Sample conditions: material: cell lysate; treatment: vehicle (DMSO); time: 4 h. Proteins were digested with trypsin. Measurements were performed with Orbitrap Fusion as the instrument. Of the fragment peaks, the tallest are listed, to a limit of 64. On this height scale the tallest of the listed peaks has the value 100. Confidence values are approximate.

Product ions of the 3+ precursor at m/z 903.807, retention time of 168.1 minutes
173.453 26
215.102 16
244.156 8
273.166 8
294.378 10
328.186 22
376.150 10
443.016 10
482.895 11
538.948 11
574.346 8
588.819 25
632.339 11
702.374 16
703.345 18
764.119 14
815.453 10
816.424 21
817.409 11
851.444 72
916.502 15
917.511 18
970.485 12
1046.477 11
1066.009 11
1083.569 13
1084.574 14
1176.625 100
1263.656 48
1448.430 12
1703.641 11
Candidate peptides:
1) DVIIM[Oxidation]DLPGIYSLSPYTLEEVVAR, strong
Bond coverage: 11 of 23 | Precursor neutral mass: 2708.399 Da | Residues whose order the peaks leave open: D1-V2, I4-D6, P8-G9, Y11-L13, P15-Y16, E19-R24
Identified fragments: 215.102 = b2, 328.186 = b3, 588.819 = y10 2+, 632.339 = y11 2+, 702.374 = y6, 703.345 = b6, 815.453 = y7, 816.424 = b7, 916.502 = y8, 970.485 = b9, 1083.569 = b10, 1084.574 = b10 M+1, 1176.625 = y10, 1263.656 = y11